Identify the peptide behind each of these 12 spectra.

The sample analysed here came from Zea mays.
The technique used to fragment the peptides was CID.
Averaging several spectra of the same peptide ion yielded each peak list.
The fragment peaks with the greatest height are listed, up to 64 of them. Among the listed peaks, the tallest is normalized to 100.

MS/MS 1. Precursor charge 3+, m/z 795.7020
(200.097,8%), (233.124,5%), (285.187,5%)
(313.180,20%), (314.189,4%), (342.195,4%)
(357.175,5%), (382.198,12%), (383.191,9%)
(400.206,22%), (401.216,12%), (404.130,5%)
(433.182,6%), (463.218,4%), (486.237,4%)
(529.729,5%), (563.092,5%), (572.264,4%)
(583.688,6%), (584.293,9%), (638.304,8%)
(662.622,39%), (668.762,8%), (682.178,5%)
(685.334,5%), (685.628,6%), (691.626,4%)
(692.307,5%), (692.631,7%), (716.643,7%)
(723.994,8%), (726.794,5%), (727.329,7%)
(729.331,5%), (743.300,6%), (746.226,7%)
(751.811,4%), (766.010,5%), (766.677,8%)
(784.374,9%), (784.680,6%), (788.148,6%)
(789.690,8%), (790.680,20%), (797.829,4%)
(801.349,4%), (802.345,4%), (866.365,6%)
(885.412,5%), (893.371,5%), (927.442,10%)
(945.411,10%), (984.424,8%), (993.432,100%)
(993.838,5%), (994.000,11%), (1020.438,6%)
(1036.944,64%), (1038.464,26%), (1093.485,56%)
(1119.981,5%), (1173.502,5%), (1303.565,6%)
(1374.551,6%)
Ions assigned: y9++ (486.237), y10++ (529.729), y14 (1374.551), y15++ (751.811), y16++ (801.349), y20++ (993.432), y21++ (1036.944), y21+++ (691.626), y22++ (1093.485), y22+++ (729.331), b2 (200.097), b3 (313.180), b4 (400.206), b6 (584.293), b8 (784.374), b23++ (1119.981), y15-NH3++ (743.300), y20-H2O++ (984.424), b4-H2O (382.198), b4-NH3 (383.191), b7-NH3 (638.304), a3 (285.187), p-H2O+++ (789.690), EVQ internal (357.175), b3 iso1 (314.189), b4 iso1 (401.216)
Possible sequences:
1) AQLSPSAEVQDSGGSSPHNQSSSK	0.90

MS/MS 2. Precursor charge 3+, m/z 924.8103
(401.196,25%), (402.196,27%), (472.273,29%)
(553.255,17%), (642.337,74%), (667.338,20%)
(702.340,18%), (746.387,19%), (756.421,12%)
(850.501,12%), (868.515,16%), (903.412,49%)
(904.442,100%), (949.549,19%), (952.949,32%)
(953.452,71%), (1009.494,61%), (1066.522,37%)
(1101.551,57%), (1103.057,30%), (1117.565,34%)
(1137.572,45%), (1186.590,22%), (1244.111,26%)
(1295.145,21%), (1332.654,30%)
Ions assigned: y6 (746.387), y8 (904.442), y11 (1117.565), y14 (1332.654), y15++ (702.340), y19++ (903.412), y20++ (952.949), y21++ (1009.494), y23++ (1101.551), y25++ (1186.590), y26++ (1244.111), b4 (401.196), b7 (642.337), b9 (868.515), b9-H2O (850.501), b10-H2O (949.549), y20++ iso1 (953.452)
Possible sequences:
1) ALTDVAALLVDDTAASGAGGVASFLSSHR	0.90

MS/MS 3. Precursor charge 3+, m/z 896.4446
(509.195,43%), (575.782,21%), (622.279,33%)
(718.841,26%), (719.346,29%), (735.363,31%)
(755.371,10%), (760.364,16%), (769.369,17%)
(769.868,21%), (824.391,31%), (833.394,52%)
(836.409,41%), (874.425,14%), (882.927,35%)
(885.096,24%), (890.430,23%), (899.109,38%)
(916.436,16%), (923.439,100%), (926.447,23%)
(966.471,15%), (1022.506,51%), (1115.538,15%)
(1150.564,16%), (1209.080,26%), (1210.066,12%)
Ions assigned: y4 (509.195), y5 (622.279), y6 (735.363), y7 (836.409), y8 (923.439), y9 (1022.506), y10 (1150.564), y10++ (575.782), y16++ (916.436), y20++ (1115.538), b14++ (718.841), b15++ (769.369), b16++ (833.394), b17++ (882.927), b18++ (926.447), b15-H2O++ (760.364), b16-H2O++ (824.391), b17-NH3++ (874.425), p-H2O+++ (890.430), b14++ iso1 (719.346), b15++ iso1 (769.868)
Possible sequences:
1) ASLGEDALVHSLNETQVSTLIC[Carbamidomethyl]DSK	0.90

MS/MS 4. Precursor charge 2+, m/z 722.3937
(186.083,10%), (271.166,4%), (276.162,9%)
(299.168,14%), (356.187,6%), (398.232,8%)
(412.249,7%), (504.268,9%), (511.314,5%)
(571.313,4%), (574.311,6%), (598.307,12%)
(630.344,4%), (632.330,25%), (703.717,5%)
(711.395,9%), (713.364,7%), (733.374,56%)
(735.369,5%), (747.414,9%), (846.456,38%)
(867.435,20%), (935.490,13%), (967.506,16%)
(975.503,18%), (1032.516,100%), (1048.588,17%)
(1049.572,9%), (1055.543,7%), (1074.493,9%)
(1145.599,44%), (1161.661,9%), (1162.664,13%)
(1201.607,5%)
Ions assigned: y2 (276.162), y4 (504.268), y5 (632.330), y6 (733.374), y7 (846.456), y8 (975.503), y9 (1032.516), y10 (1145.599), b2 (186.083), b3 (299.168), b4 (412.249), b6 (598.307), b7 (711.395), NILG internal (398.232)
Possible sequences:
1) ANILGEITQIDTR	0.99

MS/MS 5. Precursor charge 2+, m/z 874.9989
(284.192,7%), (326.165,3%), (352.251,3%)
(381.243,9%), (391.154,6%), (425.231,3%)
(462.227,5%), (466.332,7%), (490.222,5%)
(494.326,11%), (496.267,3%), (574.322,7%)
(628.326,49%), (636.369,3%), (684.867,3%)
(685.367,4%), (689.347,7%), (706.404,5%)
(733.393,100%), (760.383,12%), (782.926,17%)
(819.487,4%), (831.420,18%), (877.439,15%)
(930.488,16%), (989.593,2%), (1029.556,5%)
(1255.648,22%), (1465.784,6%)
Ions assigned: y6 (574.322), y7 (689.347), y8 (760.383), y9 (831.420), y10 (930.488), y11 (1029.556), y13 (1255.648), y13++ (628.326), y14++ (684.867), y15 (1465.784), y15++ (733.393), y16++ (782.926), b3 (284.192), b4 (381.243), b5 (494.326), b8 (819.487), b10 (989.593), a5 (466.332), PEV internal (326.165), PEVV internal (425.231), PEVVA internal (496.267), y14++ iso1 (685.367)
Possible sequences:
1) ALVPLPEVVAADGGTLAR	0.99

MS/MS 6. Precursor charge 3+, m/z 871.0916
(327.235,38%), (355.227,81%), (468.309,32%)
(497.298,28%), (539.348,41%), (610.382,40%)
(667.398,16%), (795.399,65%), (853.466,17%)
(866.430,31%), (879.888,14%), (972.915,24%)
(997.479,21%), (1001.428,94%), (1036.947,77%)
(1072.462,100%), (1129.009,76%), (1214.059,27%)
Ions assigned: y7 (795.399), y8 (866.430), y9 (997.479), y16++ (879.888), y18++ (972.915), y19++ (1001.428), y20++ (1036.947), y21++ (1072.462), y22++ (1129.009), y24++ (1214.059), b4 (355.227), b5 (468.309), b6 (539.348), b7 (610.382), b8 (667.398), b10 (853.466), a4 (327.235)
Possible sequences:
1) AIGIIAAGGEASQC[Carbamidomethyl]TDVMAPVAHSER	0.90

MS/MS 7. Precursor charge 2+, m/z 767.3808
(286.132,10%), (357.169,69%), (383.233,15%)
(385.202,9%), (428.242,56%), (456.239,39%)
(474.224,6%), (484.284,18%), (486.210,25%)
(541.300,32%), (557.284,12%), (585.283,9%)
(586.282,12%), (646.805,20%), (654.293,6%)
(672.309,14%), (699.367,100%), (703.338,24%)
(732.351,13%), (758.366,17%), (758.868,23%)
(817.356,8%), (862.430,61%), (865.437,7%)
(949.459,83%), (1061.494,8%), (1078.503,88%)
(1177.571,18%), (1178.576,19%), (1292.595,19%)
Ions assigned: y3 (383.233), y4 (484.284), y5 (541.300), y7 (699.367), y8 (862.430), y9 (949.459), y10 (1078.503), y11 (1177.571), y12 (1292.595), y12++ (646.805), y13++ (703.338), b4 (357.169), b5 (456.239), b6 (585.283), b7 (672.309), y10-NH3 (1061.494), b7-H2O (654.293), b8-H2O (817.356), a5 (428.242), a6 (557.284), p-H2O++ (758.366), p-NH3++ (758.868), GLD internal (286.132), GLDV internal (385.202), y11 iso1 (1178.576)
Possible sequences:
1) AGLDVESYGTGTHVK	0.99

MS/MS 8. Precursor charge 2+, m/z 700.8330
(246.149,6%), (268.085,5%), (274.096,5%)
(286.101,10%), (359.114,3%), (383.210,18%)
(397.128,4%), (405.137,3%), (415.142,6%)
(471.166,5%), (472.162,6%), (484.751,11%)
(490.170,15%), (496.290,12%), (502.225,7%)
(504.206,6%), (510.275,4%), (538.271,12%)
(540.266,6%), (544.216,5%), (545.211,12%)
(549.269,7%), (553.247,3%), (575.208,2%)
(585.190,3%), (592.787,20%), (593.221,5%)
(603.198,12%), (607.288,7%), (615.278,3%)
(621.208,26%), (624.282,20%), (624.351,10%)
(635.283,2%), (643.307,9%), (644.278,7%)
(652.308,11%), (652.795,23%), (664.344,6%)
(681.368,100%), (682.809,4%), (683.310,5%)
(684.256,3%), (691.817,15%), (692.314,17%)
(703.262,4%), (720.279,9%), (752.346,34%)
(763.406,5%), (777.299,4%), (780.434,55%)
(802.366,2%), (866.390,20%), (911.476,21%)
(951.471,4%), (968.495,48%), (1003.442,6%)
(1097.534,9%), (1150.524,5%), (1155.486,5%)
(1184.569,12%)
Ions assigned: y2 (246.149), y3 (383.210), y4 (496.290), y5 (624.351), y6 (681.368), y7 (780.434), y8 (911.476), y9 (968.495), y9++ (484.751), y10 (1097.534), y10++ (549.269), y11 (1184.569), y11++ (592.787), y12++ (643.307), b5 (490.170), b6 (621.208), b7 (720.279), b8 (777.299), b11 (1155.486), y6-NH3 (664.344), y7-NH3 (763.406), y9-NH3 (951.471), y10-H2O++ (540.266), b3-H2O (286.101), b4-H2O (415.142), b5-H2O (472.162), b6-H2O (603.198), a6 (593.221), p-H2O++ (691.817), p-NH3++ (692.314), SEG internal (274.096), SEGM internal (405.137)
Possible sequences:
1) DTSEGMVGQLHAR	0.99

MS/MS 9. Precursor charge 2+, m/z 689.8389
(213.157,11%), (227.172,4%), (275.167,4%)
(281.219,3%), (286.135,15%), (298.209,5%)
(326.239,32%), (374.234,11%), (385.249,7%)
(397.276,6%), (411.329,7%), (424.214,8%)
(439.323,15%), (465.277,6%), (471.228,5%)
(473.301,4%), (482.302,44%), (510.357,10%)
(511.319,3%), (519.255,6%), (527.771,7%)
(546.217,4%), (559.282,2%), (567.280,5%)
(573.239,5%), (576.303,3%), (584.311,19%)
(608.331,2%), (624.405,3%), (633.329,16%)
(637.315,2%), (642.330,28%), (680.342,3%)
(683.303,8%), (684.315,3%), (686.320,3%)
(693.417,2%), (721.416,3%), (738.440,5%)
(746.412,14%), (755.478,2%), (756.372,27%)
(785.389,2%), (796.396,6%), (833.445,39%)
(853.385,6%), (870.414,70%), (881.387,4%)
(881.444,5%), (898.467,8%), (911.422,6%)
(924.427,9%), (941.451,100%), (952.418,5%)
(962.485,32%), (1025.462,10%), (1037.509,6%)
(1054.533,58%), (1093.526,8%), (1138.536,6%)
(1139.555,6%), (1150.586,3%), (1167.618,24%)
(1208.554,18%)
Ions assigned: y3 (275.167), y4 (374.234), y5 (473.301), y6 (633.329), y7 (746.412), y8 (833.445), y9 (962.485), y10 (1093.526), y11 (1208.554), b3 (286.135), b5 (546.217)
Possible sequences:
1) AVDMESLC[Carbamidomethyl]VVAGK	0.99

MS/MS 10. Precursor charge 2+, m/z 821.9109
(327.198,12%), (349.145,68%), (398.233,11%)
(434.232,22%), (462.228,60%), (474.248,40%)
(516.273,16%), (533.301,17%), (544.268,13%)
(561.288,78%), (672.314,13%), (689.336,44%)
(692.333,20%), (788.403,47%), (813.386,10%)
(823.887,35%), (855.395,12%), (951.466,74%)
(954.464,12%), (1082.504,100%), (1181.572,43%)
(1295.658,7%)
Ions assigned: y4 (474.248), y6 (689.336), y7 (788.403), y8 (951.466), y10 (1181.572), b3 (349.145), b4 (462.228), b5 (561.288), b6 (692.333), b7 (855.395), b8 (954.464), y6-NH3 (672.314), b5-NH3 (544.268), a4 (434.232), a5 (533.301), p-NH3++ (813.386), NLV internal (327.198)
Possible sequences:
1) AYNLVMYVQSPETK	0.99

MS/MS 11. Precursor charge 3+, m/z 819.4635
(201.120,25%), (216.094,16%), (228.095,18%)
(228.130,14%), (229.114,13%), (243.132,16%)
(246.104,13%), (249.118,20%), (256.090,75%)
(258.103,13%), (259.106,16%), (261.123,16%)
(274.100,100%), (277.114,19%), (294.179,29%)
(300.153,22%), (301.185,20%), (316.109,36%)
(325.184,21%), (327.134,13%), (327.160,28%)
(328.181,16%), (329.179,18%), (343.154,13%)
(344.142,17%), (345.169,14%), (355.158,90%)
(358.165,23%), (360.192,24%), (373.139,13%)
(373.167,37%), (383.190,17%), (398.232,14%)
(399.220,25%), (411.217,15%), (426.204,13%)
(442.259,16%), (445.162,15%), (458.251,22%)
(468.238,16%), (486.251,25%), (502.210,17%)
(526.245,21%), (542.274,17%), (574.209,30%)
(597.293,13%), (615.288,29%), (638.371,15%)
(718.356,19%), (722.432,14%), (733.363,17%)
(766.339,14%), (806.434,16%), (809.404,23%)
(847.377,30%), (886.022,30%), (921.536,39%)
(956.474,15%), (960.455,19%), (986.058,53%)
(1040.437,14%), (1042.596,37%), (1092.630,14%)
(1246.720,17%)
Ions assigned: y2 (294.179), y6 (722.432), y17++ (886.022), y18++ (921.536), y19++ (986.058), y20++ (1042.596), b3 (274.100), b4 (373.167), b5 (486.251), b6 (615.288), b3-H2O (256.090), b4-H2O (355.158), b5-H2O (468.238), a3 (246.104), a4 (345.169), a5 (458.251), TV internal (201.120), DI internal (229.114), LE internal (243.132), ADI internal (300.153), EAD internal (316.109), DIV internal (328.181), ADIV internal (399.220)
Possible sequences:
1) DGTVLEADIVVVGVGGRPLTTLFK	0.90

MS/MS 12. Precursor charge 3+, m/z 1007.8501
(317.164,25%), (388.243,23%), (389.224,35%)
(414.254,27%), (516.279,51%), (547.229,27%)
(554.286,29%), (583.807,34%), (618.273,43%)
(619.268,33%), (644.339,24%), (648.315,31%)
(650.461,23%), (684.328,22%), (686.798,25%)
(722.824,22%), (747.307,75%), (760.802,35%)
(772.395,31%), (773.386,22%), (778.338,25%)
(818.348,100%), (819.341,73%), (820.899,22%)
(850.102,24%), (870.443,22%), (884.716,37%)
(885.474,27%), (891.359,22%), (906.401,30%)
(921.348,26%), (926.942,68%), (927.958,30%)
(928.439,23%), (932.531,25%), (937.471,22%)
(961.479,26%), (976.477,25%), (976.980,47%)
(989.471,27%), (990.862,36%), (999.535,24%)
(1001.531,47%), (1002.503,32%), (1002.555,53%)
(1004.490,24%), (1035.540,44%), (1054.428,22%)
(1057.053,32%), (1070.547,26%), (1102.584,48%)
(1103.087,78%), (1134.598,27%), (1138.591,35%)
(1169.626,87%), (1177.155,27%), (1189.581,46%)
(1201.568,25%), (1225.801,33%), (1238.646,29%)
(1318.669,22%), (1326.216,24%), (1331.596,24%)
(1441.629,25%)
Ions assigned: y4 (516.279), y5 (644.339), y6 (772.395), y7 (885.474), y8 (999.535), y9 (1070.547), y10 (1169.626), y20++ (1102.584), b5 (547.229), b6 (618.273), b7 (747.307), b8 (818.348), b14 (1441.629), a3 (317.164), b6 iso1 (619.268), y6 iso1 (773.386), b8 iso1 (819.341), y20++ iso1 (1103.087)
Possible sequences:
1) AC[Carbamidomethyl]LAMAEAPQNVNAVVNVVANLQQQNVR	0.90